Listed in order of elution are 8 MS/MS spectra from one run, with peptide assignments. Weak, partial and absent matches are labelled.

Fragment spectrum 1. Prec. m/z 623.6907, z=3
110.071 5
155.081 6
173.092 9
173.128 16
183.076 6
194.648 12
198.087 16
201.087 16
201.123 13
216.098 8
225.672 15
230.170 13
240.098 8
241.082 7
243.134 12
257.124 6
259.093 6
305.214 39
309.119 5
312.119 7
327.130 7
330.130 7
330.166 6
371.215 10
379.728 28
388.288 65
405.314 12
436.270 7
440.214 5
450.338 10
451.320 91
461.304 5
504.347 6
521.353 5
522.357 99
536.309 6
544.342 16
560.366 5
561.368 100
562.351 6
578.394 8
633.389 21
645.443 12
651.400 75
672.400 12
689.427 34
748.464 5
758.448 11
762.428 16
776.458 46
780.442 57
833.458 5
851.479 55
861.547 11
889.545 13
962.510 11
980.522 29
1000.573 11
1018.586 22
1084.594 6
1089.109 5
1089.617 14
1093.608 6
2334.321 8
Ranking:
#1 K[TMTpro]QQSLEAEEAK[TMTpro], 0.85
#2 [TMTpro]-KQQSLEAEEAK[TMTpro], 0.10
Same sequence; the site is what is uncertain.
Labelled peaks (first sequence): 173.092 internal-EA-CO, 173.128 internal-SL-CO, 183.076 internal-EA-H2O, 198.087 internal-QS-H2O, 201.087 internal-EA, 201.123 internal-SL, 216.098 internal-QS, 241.082 internal-EE-H2O, 243.134 internal-LE, 257.124 internal-QQ, 259.093 internal-EE, 305.214 cleaved tag, 312.119 internal-EAE-H2O, 330.130 internal-EAE, 330.166 internal-SLE, 379.728 b(4)-H2O++, 405.314 a(1), 436.270 b(5)-H2O++, 451.320 y(1), 504.347 y(2)-H2O, 522.357 y(2), 536.309 b(7)-H2O++, 544.342 b(2)-NH3, 561.368 b(2), 633.389 y(3)-H2O, 651.400 y(3), 672.400 b(3)-NH3, 689.427 b(3), 748.464 a(4), 758.448 b(4)-H2O, 762.428 y(4)-H2O, 776.458 b(4), 780.442 y(4), 851.479 y(5), 861.547 a(5), 889.545 b(5), 962.510 y(6)-H2O, 980.522 y(6), 1000.573 b(6)-H2O, 1018.586 b(6), 1089.617 b(7), 1093.608 y(7)

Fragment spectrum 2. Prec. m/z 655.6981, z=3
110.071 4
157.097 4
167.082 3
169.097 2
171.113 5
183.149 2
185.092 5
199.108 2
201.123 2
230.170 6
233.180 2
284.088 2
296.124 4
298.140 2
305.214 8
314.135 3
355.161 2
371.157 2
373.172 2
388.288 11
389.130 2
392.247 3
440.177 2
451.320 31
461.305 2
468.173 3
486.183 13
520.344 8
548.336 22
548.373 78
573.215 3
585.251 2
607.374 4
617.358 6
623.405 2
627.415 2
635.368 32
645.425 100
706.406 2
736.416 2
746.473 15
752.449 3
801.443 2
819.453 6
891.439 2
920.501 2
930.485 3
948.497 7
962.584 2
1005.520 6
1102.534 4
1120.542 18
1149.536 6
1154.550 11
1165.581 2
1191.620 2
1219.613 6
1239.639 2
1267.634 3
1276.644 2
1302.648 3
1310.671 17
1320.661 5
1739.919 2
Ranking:
#1 DK[TMTpro]SPSEGDVTPPK[TMTpro], 0.99
Labelled peaks: 157.097 internal-SP-CO, 167.082 internal-SP-H2O, 171.113 internal-TP-CO, 185.092 internal-SP, 199.108 internal-TP, 201.123 internal-VT, 296.124 internal-PSE-H2O, 305.214 cleaved tag, 314.135 internal-PSE, 371.157 internal-PSEG, 373.172 internal-GDVT, 389.130 internal-SEGD, 451.320 y(1), 486.183 internal-PSEGD, 520.344 a(2), 548.336 b(2), 548.373 y(2), 585.251 internal-PSEGDV, 607.374 a(3), 617.358 b(3)-H2O, 627.415 y(3)-H2O, 635.368 b(3), 645.425 y(3), 746.473 y(4), 801.443 b(5)-H2O, 819.453 b(5), 920.501 a(6), 930.485 b(6)-H2O, 948.497 b(6), 1005.520 b(7), 1102.534 b(8)-H2O, 1120.542 b(8), 1191.620 a(9), 1219.613 b(9), 1302.648 b(10)-H2O, 1320.661 b(10)

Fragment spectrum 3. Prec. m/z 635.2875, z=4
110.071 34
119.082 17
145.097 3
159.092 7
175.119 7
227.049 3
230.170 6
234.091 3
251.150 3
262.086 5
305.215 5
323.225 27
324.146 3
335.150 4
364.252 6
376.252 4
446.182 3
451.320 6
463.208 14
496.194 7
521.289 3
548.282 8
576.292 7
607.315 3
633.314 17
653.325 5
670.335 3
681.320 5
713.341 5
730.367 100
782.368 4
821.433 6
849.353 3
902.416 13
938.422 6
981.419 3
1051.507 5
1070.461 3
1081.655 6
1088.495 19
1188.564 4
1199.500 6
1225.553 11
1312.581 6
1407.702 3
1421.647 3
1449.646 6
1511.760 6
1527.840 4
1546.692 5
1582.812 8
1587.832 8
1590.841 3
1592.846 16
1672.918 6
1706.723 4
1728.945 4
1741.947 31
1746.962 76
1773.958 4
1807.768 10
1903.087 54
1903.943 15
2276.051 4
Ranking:
#1 [TMTpro]-TC[Carbamidomethyl]SEC[Carbamidomethyl]QELHWGDPGLQC[Carbamidomethyl]R isolated at M+1, 0.99
Labelled peaks: 110.071 imm(H), 159.092 imm(W), 175.119 y(1), 251.150 internal-LH, 305.215 cleaved tag, 324.146 internal-HW, 335.150 y(2), 446.182 y(3)-NH3, 463.208 y(3), 496.194 internal-HWGD, 548.282 b(2)-H2O, 576.292 y(4), 633.314 y(5), 653.325 b(3), 713.341 y(6)-NH3, 730.367 y(6), 782.368 b(4), 902.416 y(8), 981.419 b(14)++, 1070.461 b(6), 1088.495 y(9), 1199.500 b(7), 1225.553 y(10), 1312.581 b(8), 1421.647 a(9), 1449.646 b(9), 1807.768 b(12)

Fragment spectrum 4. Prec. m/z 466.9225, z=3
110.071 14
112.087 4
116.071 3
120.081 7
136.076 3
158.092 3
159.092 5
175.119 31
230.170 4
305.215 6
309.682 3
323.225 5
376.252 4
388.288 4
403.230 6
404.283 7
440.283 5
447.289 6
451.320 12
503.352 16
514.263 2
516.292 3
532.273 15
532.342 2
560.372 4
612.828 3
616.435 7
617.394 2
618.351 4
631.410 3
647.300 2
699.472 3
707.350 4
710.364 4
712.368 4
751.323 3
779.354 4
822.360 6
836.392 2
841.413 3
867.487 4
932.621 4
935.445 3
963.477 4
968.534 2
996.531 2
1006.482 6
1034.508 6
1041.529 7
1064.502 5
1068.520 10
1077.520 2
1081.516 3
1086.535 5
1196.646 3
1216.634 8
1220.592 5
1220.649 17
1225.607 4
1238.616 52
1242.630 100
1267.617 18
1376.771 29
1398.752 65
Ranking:
#1 [TMTpro]-AALAVDEVER with a sodium ion in place of a proton (+21.982 Da); the site is not settled, 0.90
Labelled peaks: 112.087 imm(R-NH3), 158.092 y(1)-NH3, 175.119 y(1), 305.215 cleaved tag, 376.252 b(1), 403.230 y(3), 447.289 b(2), 514.263 y(4)-H2O, 532.273 y(4), 560.372 b(3), 631.410 b(4), 751.323 y(6)-NH3, 822.360 y(7)-NH3, 867.487 b(6), 935.445 y(8)-NH3, 968.534 a(7), 996.531 b(7), 1006.482 y(9)-NH3, 1398.752 precursor

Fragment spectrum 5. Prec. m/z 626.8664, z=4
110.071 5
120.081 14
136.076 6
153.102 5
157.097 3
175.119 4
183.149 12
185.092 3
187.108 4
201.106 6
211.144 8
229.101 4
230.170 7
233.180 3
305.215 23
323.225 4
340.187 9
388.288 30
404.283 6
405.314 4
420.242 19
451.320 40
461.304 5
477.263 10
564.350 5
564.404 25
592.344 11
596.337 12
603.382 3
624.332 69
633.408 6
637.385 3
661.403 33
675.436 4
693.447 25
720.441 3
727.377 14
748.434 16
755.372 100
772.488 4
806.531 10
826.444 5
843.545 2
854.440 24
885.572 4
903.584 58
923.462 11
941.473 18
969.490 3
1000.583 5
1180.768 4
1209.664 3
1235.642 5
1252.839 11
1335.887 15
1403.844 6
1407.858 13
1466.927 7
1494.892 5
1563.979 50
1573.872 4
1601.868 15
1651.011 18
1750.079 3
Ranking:
#1 [TMTpro]-N[Deamidated]GFMVSPMK[TMTpro]PLEIK[TMTpro], 0.99
Labelled peaks: 120.081 imm(F), 157.097 internal-SP-CO, 183.149 internal-PL-CO, 185.092 internal-SP, 187.108 internal-VS, 201.106 internal-PM-CO, 211.144 internal-PL, 229.101 internal-PM, 305.215 cleaved tag, 340.187 internal-PLE, 420.242 b(1), 451.320 y(1), 477.263 b(2), 564.350 internal-MK[TMTpro], 564.404 y(2), 596.337 a(3), 624.332 b(3), 661.403 internal-PMK[TMTpro], 675.436 y(3)-H2O, 693.447 y(3), 727.377 a(4), 748.434 internal-SPMK[TMTpro], 755.372 b(4), 772.488 internal-K[TMTpro]PLE, 806.531 y(4), 826.444 a(5), 854.440 b(5), 885.572 y(5)-H2O, 903.584 y(5), 923.462 b(6)-H2O, 941.473 b(6), 1000.583 internal-PMK[TMTpro]PLE, 1335.887 y(6), 1466.927 y(7), 1563.979 y(8), 1573.872 a(9), 1601.868 b(9), 1651.011 y(9), 1750.079 y(10)

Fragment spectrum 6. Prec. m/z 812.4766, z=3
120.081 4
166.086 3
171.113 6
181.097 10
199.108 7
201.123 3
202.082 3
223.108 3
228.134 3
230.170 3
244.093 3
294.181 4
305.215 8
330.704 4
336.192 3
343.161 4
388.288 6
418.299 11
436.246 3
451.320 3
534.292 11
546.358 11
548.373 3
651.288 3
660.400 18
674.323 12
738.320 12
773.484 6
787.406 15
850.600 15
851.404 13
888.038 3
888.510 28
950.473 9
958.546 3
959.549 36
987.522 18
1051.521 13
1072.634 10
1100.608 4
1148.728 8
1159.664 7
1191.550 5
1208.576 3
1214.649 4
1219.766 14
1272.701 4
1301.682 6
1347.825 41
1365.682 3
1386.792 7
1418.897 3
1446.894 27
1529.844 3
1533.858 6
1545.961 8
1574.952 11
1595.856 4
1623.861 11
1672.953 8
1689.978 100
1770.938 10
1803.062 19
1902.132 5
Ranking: none found

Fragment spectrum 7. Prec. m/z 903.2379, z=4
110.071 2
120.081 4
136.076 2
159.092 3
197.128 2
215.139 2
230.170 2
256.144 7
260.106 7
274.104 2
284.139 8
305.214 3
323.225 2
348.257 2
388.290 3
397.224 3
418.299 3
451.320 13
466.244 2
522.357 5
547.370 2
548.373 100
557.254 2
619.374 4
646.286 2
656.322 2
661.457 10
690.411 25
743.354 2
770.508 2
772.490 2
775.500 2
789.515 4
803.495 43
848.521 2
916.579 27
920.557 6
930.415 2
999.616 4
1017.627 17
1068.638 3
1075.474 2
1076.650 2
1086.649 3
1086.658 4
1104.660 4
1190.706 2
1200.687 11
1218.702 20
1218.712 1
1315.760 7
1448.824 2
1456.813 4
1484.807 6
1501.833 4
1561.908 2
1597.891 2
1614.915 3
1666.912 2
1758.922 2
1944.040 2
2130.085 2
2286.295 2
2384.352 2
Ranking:
#1 [TMTpro]-LSNAIITSNPWIC[Carbamidomethyl]VSGELGDTGVMQIPK[TMTpro] isolated at M+1, 0.99
Labelled peaks: 159.092 imm(W), 197.128 internal-IT-H2O, 215.139 internal-IT, 256.144 internal-PW-CO, 260.106 internal-C[Carbamidomethyl]V, 274.104 internal-SGE, 284.139 internal-PW, 305.214 cleaved tag, 397.224 internal-PWI, 418.299 b(1), 451.320 y(1), 548.373 y(2), 557.254 internal-PWIC[Carbamidomethyl], 619.374 b(3), 656.322 internal-PWIC[Carbamidomethyl]V, 661.457 y(3), 690.411 b(4), 743.354 internal-PWIC[Carbamidomethyl]VS, 772.490 y(4)-NH3, 775.500 a(5), 789.515 y(4), 803.495 b(5), 916.579 b(6), 920.557 y(5), 999.616 b(7)-H2O, 1017.627 b(7), 1076.650 y(7), 1086.649 b(8)-H2O, 1104.660 b(8), 1190.706 a(9), 1200.687 b(9)-H2O, 1218.702 b(9), 1315.760 b(10), 1484.807 b(11)-NH3, 1501.833 b(11), 1597.891 b(12)-NH3, 1614.915 b(12), 1944.040 b(15)-NH3, 2130.085 b(17)-NH3

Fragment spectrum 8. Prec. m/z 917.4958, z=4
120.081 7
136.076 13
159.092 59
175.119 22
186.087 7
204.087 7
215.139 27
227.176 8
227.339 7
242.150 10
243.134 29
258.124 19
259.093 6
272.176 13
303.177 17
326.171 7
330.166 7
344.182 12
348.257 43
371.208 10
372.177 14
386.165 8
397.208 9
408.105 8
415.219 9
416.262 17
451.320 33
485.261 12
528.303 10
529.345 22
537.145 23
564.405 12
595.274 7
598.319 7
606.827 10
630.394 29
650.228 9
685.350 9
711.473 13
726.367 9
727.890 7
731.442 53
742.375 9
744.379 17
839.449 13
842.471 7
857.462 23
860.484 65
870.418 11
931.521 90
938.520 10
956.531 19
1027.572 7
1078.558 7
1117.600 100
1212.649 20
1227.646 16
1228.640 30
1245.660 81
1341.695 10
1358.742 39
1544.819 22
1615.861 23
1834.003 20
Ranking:
#1 LETALSELVANAELLEELLAWIQWAETTLIQR, 0.99
Labelled peaks: 159.092 imm(W), 175.119 y(1), 186.087 internal-AN, 215.139 a(2), 227.176 internal-LL, 242.150 internal-IQ, 243.134 b(2), 258.124 internal-AW, 259.093 internal-EE, 303.177 y(2), 326.171 b(3)-H2O, 330.166 internal-LSE, 344.182 b(3), 371.208 internal-LAW, 372.177 internal-LEE, 386.165 internal-ANAE, 397.208 b(4)-H2O, 415.219 b(4), 416.262 y(3), 485.261 internal-ELLE, 528.303 b(5), 529.345 y(4), 630.394 y(5), 726.367 b(7)-H2O, 731.442 y(6), 744.379 b(7), 839.449 b(8)-H2O, 842.471 y(7)-H2O, 857.462 b(8), 860.484 y(7), 931.521 y(8), 938.520 b(9)-H2O, 956.531 b(9), 1027.572 b(10), 1117.600 y(9), 1212.649 b(12), 1227.646 y(10)-H2O, 1228.640 y(10)-NH3, 1245.660 y(10), 1341.695 b(13), 1358.742 y(11), 1544.819 y(12), 1615.861 y(13)

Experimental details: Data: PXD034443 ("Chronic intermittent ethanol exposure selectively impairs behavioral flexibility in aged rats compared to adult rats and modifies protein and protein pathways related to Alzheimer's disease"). The sample originates from Rattus norvegicus. Experimental condition: material: hippocampus; time: young adult (8 weeks old at start); tmt mix: ethanol gavage and water gavage rats; fraction: 14. Proteolytic enzyme: trypsin. Instrument for these spectra: Q Exactive HF.